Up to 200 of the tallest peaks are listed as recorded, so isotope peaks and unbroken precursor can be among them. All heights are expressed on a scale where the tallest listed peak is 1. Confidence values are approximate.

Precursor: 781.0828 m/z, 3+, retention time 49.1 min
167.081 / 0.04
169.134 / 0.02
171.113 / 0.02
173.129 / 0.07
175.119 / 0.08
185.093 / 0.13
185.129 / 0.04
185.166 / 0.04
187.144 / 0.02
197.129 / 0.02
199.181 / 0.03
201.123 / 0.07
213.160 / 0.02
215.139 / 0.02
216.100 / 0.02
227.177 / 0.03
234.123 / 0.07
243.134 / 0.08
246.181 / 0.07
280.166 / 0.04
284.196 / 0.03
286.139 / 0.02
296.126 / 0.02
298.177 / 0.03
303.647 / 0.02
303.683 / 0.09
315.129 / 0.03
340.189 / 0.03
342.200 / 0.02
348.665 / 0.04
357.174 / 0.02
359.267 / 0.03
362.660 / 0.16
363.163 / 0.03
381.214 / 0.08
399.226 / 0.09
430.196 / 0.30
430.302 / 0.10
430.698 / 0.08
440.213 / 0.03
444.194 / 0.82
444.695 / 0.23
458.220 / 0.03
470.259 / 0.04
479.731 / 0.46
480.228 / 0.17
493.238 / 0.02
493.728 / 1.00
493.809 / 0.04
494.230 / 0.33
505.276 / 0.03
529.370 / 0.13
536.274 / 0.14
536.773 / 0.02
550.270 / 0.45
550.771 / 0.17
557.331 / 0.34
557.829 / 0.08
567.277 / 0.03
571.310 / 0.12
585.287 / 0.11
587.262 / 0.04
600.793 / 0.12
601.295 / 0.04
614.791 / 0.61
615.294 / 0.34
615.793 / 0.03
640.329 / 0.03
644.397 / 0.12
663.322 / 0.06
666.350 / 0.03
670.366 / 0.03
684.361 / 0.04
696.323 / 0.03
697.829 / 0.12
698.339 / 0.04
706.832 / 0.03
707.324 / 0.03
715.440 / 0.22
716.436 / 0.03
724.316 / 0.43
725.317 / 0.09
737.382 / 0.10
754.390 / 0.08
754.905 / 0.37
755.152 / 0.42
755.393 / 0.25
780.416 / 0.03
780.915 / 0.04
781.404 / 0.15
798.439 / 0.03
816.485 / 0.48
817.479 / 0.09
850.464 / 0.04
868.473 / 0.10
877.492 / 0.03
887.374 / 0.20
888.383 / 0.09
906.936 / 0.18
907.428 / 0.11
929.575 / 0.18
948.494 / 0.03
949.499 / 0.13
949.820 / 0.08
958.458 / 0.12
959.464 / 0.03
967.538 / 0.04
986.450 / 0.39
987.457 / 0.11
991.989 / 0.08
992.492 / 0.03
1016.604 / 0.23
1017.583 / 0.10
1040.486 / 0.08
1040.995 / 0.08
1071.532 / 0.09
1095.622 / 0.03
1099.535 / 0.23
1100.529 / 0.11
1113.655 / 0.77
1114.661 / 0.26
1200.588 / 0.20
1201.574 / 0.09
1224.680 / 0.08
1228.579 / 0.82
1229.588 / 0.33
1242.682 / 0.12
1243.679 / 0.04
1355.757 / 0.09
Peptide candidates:
1. (pyro)-QFGDRHYVLEPSLTADVALVK - 0.99
Chemical formula: C107H165N27O32 | Theoretical neutral mass: 2340.2114 Da | Error: +6.5 ppm | Explained intensity: 71% | Bonds covered: 15 of 20 | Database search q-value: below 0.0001 | Measured neutral mass: 2340.227 Da
Annotation: b8²⁺ 493.728, b7²⁺ 444.194, b10 1228.579, y11 1113.655, b10²⁺ 614.791, y8 816.485, b9²⁺ 550.270, b6 724.316, b8 986.450, b10²⁺ isotope 615.294, y11²⁺ 557.331, b10 isotope 1229.588, b8²⁺ isotope 494.230, y11 isotope 1114.661, b7²⁺ isotope 444.695, y10 1016.604, b9 1099.535, y7 715.440, b7 887.374, a10 1200.588, y9 929.575, b16²⁺ 906.936, b9²⁺ isotope 550.771, b6²⁺ 362.660, int. PS 185.093, y5 529.370, y6 644.397, y12 1242.682, a8 958.458, b12-H2O²⁺ 697.829, int. PSLTAD 585.287, b9 isotope 1100.529, b8 isotope 987.457, y4 430.302, a9 1071.532, b7 isotope 888.383, y13 1355.757, int. PSLT 399.226, b6 isotope 725.317, y12-H2O 1224.680, int. LE 243.134, y11²⁺ isotope 557.829, b18²⁺ 991.989, y2 246.181, int. SL-CO 173.129, int. SL 201.123, b11²⁺ 663.322, int. PSL-H2O 280.166, int. VL-CO 185.166, int. PSLTA 470.259, y12 isotope 1243.679, int. PS-H2O 167.081, b5 587.262, int. AL 185.129, b18²⁺ isotope 992.492, a6 696.323, int. LEP 340.189, int. VAL 284.196, b6²⁺ isotope 363.163, a8 isotope 959.464, int. PSL 298.177, y3 359.267, b12²⁺ 706.832, b10²⁺ 2nd isotope 615.793, int. VL 213.160, int. LT-H2O 197.129, int. VLE 342.200, int. LT 215.139, int. ADV 286.139, int. VA 171.113, int. LT-CO 187.144

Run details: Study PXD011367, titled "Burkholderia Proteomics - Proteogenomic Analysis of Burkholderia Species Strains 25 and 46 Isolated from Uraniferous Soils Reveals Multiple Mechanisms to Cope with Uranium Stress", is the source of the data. Organism of origin: Burkholderia sp. H5.7(2011). The sample: strain: SRS-46; genome: SAMN08567954; material: cells; treatment: uranyl nitrate; dose: 1000 µM uranium; time: 1 day; medium: 4 M medium with 0.04% yeast extract. Protease: trypsin. Acquisition instrument: Q Exactive.